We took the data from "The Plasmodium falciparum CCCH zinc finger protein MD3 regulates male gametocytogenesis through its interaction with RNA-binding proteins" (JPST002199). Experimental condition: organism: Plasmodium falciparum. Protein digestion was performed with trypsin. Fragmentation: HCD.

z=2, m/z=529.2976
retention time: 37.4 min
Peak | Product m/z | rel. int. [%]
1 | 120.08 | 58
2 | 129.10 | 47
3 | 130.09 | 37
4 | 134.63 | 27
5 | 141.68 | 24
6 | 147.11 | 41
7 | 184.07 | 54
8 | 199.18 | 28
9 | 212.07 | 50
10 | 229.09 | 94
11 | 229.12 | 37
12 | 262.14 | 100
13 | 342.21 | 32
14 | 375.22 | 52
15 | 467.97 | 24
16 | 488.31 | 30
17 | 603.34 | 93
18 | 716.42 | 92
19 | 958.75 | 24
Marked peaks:
mz,ion
147.11,y1
262.14,y2
375.22,y3
488.31,y4
603.34,y5
716.42,y6
229.09,b2
129.10,y1-H2O
130.09,y1-NH3
212.07,b2-NH3
229.12,int(ID)
Peptide: NNLIDILDK
Assignment confidence: very strong, 99%
Other contenders: none in contention
Modifications: none | Chemical formula: C46H80N12O16 | Calculated mass: 1056.5815 Da | Error: -0.8 ppm | Explained intensity: 71% | Bonds covered: 7 of 8 | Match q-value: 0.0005 | Residues the ladder does not order: none